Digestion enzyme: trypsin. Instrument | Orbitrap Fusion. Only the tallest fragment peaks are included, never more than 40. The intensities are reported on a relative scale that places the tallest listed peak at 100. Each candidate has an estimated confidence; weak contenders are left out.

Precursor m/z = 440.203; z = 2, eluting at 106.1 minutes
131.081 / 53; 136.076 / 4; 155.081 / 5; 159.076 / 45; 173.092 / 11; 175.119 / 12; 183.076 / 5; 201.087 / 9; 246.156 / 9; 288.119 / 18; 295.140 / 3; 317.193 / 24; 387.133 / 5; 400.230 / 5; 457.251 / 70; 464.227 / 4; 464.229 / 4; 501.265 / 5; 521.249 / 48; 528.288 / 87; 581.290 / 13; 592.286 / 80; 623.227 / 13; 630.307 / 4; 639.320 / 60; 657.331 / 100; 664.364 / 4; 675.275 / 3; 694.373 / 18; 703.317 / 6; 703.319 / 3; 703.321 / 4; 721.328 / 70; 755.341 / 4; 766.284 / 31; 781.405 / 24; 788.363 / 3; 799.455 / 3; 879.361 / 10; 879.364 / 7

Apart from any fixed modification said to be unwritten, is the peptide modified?
Yes, the peptide carries oxidation on M6.

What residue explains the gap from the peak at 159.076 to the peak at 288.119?
The observed gap, 129.043, agrees with the residue mass of glutamate (E), 129.043.

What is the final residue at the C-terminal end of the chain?
R, that is, arginine.

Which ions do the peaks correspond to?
{"175.119": "y(1)+", "246.156": "y(2)+", "317.193": "y(3)+", "464.229": "y(4)+", "521.249": "y(5)+", "592.286": "y(6)+", "721.328": "y(7)+", "159.076": "b(2)+", "288.119": "b(3)+", "400.230": "y(4)-CH4SO+", "457.251": "y(5)-CH4SO+", "528.288": "y(6)-CH4SO+", "657.331": "y(7)-CH4SO+", "703.319": "y(7)-H2O+", "131.081": "a(2)+", "173.092": "internal AE-CO", "183.076": "internal AE-H2O", "201.087": "internal AE"}

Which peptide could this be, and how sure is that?
SAEAGM(+15.99)AAR, probability 0.99

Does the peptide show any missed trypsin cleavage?
There are none.

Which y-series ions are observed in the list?
y1, y2, y3, y4, y5, y6 and y7.